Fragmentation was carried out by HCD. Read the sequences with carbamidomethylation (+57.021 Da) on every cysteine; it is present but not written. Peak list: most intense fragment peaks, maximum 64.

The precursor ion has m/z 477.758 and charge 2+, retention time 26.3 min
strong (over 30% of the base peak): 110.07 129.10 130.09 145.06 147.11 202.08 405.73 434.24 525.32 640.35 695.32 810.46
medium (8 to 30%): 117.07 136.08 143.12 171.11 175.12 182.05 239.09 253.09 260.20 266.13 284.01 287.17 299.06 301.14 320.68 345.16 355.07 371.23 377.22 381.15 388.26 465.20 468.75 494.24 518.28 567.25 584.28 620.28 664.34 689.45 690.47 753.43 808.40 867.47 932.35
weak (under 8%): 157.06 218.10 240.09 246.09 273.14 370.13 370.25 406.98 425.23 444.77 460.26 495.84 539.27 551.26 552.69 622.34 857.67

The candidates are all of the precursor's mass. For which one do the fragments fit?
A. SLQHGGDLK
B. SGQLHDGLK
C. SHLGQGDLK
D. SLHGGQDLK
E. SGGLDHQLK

Option E. Number of matched b and y ions: 6 for A, 9 for B, 6 for C, 6 for D and 17 for E.

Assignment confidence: confident
Identified fragments: 110.07: imm(H), 117.07: a2, 129.10: y1-H2O, 130.09: y1-NH3, 143.12: internal-GL-CO, 145.06: b2, 147.11: y1, 171.11: internal-GL, 202.08: b3, 253.09: internal-DH, 260.20: y2, 266.13: internal-HQ, 320.68: y5²⁺, 370.25: y3-H2O, 371.23: y3-NH3, 377.22: y6²⁺, 381.15: internal-DHQ, 388.26: y3, 405.73: y7²⁺, 425.23: y8-H2O²⁺, 434.24: y8²⁺, 468.75: p-H2O²⁺, 494.24: internal-LDHQ, 525.32: y4, 567.25: b6, 622.34: y5-H2O, 640.35: y5, 695.32: b7, 753.43: y6, 808.40: b8, 810.46: y7, 867.47: y8